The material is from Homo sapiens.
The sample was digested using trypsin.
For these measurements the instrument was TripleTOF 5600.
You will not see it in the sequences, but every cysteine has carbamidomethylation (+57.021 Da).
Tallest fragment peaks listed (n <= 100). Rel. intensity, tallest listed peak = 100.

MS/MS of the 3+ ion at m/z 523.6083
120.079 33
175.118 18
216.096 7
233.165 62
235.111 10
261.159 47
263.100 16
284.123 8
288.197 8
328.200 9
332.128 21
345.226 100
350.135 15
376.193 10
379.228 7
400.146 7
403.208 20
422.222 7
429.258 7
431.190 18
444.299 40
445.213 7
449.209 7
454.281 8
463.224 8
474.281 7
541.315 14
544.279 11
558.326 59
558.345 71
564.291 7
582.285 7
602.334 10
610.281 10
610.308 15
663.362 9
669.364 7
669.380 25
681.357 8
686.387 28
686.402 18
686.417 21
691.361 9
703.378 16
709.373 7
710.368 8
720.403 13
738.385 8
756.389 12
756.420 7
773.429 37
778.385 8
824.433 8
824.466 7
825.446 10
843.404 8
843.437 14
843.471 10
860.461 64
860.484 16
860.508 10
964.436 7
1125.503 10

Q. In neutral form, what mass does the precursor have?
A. 1567.803 Da, where the mass equals 3 times (m/z − 1.00728).

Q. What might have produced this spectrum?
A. FLFDSVSSQNVGLR
Match confidence: secure, 99%

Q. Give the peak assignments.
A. [(175.118, "y1 +R"), (288.197, "y2 +L"), (345.226, "y3 +G"), (444.299, "y4 +V"), (558.326, "y5 +N"), (686.387, "y6 +Q"), (773.429, "y7 +S"), (860.461, "y8 +S"), (261.159, "b2 +FL"), (610.281, "b5 +FDS"), (1125.503, "b10"), (328.200, "y3-NH3"), (541.315, "y5-NH3"), (669.364, "y6-NH3"), (756.389, "y7-NH3"), (843.437, "y8-NH3"), (422.222, "y8-NH3^2+"), (778.385, "b7-H2O"), (233.165, "a2"), (582.285, "a5"), (216.096, "internal SQ"), (263.100, "internal FD"), (350.135, "internal FDS"), (120.079, "immonium F")]

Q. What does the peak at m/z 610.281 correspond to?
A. That's b5 at m/z 610.281, in other words the first 5 residues (FLFDS), charge 1+.

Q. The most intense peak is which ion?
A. m/z 345.226 represents y3, namely the last 3 residues (GLR), charge 1+.